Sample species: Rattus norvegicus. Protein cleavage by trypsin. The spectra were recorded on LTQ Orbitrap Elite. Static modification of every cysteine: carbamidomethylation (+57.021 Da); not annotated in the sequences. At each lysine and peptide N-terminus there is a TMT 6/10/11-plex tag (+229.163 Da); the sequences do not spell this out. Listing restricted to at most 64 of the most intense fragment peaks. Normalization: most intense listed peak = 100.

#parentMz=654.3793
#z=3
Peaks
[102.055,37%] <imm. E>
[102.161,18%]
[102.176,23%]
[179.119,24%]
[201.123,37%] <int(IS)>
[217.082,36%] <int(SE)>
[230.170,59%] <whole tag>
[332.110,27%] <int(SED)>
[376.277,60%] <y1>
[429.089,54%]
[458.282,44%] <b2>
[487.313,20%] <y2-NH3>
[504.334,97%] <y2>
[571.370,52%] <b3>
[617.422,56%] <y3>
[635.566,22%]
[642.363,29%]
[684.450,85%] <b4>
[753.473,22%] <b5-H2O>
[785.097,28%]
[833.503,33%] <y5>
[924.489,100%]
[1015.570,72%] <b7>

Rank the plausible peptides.
* LDIISEDISELQK - firm

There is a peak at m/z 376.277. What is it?
m/z 376.277 is identified as y1, representing the last residue (K), charge 1+.

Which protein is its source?
Nuclear pore complex protein Nup54 (Nup54, P70582), residues 354 to 366.